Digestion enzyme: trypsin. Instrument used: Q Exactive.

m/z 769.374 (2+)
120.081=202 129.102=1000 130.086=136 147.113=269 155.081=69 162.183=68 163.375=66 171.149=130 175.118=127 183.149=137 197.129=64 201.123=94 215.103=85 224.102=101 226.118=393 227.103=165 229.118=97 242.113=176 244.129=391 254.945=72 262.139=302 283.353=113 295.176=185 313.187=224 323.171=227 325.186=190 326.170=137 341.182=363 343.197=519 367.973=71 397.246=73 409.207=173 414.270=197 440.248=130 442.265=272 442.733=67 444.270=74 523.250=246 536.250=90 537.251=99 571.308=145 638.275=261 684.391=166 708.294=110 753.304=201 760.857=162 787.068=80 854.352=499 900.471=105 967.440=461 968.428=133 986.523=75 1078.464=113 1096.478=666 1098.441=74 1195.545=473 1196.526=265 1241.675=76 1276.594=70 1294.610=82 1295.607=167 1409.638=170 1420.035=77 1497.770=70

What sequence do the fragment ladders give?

The precursor ion at m/z 769.374 carries charge 2+, so its neutral mass is 1536.733 Da.

y ions: C-terminus first, starting mass water plus a proton (19.018):
y1 147.113: +128.095 = K
y2 262.139: +115.026 = D
y3 409.207: +147.068 = F
y4 523.250: +114.043 = N
y5 638.275: +115.025 = D
y6 753.304: +115.029 = D
y7 854.352: +101.048 = T
y8 967.440: +113.088 = L/I
y9 1096.478: +129.038 = E
y10 1195.545: +99.067 = V
y11 1294.610: +99.065 = V
y12 1409.638: +115.028 = D
Remainder from the last y ion to MH+: 128.10 = K

Beginning at a proton (1.007), read the b ions from the N-terminus:
b2 244.129: +243.122 = tentatively D + K, or R + S, order unknown
b3 343.197: +99.068 = V
b4 442.265: +99.068 = V
b5 571.308: +129.043 = E
b6 684.391: +113.083 = L/I
b8 900.471: +216.080 = tentatively D + T, or E + S, order unknown
b(n) 1276.594: +376.123 = a gap of unknown composition
What remains between the final b ion and the whole peptide (MH+, less water)? 243.14 = tentatively D + K, or R + S, order unknown

Calculated mass 1536.731 Da; matched peptide KDVVELTDDNFDK. These steps cannot tell L from I.

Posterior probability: 0.99
Ion assignments:
ion	m/z
imm F	120.081
y1-H2O	129.102
y1-NH3	130.086
y1	147.113
int. VE-CO	201.123
int. DV	215.103
b2-H2O	226.118
b2-NH3	227.103
int. VE	229.118
b2	244.129
y2	262.139
b3-H2O	325.186
b3-NH3	326.170
b3	343.197
y3	409.207
a4	414.270
b4	442.265
y4	523.250
b5	571.308
y5	638.275
b6	684.391
y6	753.304
parent-NH3^2+	760.857
y7	854.352
b8	900.471
y8	967.440
y9-H2O	1078.464
y9	1096.478
y10	1195.545
b11	1276.594
y11	1294.610
y12	1409.638